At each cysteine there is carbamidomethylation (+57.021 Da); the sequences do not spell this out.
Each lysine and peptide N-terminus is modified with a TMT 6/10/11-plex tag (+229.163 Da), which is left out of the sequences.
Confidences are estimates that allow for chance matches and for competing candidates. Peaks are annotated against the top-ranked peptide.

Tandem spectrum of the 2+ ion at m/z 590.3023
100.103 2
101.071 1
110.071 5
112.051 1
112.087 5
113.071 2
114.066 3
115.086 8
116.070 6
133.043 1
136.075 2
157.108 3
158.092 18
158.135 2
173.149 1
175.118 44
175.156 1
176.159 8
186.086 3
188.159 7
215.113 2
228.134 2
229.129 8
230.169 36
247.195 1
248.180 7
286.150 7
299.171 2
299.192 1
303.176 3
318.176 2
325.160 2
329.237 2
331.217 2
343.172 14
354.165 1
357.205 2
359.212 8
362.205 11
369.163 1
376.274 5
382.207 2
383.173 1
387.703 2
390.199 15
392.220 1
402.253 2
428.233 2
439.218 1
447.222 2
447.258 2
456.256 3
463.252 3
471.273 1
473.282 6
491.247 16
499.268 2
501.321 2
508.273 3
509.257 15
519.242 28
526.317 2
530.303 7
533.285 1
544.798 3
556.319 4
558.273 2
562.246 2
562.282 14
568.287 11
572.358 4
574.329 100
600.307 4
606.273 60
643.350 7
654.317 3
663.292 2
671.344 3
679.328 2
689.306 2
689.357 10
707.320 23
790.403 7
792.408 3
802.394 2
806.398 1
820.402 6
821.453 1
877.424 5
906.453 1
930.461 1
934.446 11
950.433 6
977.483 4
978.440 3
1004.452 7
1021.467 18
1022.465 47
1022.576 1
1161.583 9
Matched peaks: y1 +R at 175.118; y3 +GA at 303.176; y5 +IG at 473.282; y6 +T at 574.329; y7 +N(deam) at 689.357; y8 +T at 790.403; b1 +C at 390.199; b2 +T at 491.247; b3 +N(deam) at 606.273; b4 +T at 707.320; b5 +I at 820.402; b6 +G at 877.424; b7 +G at 934.446; y1-H2O at 157.108; y1-NH3 at 158.092; y2-NH3 at 229.129; y3-NH3 at 286.150; y4-NH3 at 343.172; y5-NH3 at 456.256; y6-H2O at 556.319; y7-H2O at 671.344; b4-H2O at 689.306; b5-H2O at 802.394; a1 at 362.205; a2 at 463.252; a4 at 679.328; a5 at 792.408; a7 at 906.453; int GGA at 186.086; int IGG at 228.134; int IGGA at 299.171; imm R-NH3 at 112.087; imm C(cam) at 133.043; tag ion at 230.169
Match: CTN(deam)TIGGAR (confidence 99%)
Mods: deamidation on N3
Elemental formula: C44[13C]4H83N14[15N]O17S
Theoretical neutral mass: 1178.5917 Da
Explained intensity: 58%
Backbone bonds with an ion: 8 of 8
Neutral mass: 1178.590 Da
Residues whose order the peaks leave open: none

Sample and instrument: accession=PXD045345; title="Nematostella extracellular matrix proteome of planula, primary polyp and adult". Organism of origin: Nematostella vectensis. Recorded for this sample: material: decellularized mesoglea (extracellular matrix). Protease for the digest: trypsin. MS used: Q Exactive.